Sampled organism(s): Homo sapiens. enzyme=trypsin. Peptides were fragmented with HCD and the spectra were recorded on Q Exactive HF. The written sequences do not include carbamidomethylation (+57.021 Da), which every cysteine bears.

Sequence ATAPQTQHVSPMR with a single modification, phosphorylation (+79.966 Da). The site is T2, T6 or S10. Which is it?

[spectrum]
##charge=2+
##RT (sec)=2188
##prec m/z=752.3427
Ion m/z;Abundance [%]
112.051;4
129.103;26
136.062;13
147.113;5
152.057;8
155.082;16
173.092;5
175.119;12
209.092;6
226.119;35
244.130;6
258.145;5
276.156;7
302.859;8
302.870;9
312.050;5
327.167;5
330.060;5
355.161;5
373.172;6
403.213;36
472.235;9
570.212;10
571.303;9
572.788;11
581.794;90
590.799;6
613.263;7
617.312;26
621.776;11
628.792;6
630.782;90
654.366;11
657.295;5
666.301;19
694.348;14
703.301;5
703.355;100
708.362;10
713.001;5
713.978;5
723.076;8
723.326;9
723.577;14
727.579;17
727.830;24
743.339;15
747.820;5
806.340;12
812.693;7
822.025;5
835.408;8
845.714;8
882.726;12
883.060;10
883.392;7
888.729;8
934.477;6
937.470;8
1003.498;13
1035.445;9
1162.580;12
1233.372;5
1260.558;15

The ions y4 at 570.212, y6 at 806.340 and b8 at 835.408 fit S10 and not T6. Evidence: y10++ at 630.782, y11++ at 666.301 and y10 at 1260.558. Fits S10. Does not fit T2. The modification is on S10: ATAPQTQHVS[+79.9663]PMR.

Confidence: high
Fragment assignments:
155.082 b2-H2O
173.092 b2
175.119 y1
226.119 b3-H2O
244.130 b3
327.167 internal PQT
403.213 y3
472.235 y4-H3PO4
570.212 y4
571.303 y5-H3PO4
581.794 y10-H3PO4++
617.312 y11-H3PO4++
621.776 y10-H2O++
630.782 y10++
657.295 y11-H2O++
666.301 y11++
703.355 p-H3PO4++
708.362 y6-H3PO4
743.339 p-H2O++
806.340 y6
835.408 b8
934.477 b9
937.470 y8-H3PO4
1003.498 b10-H3PO4
1035.445 y8
1162.580 y10-H3PO4
1260.558 y10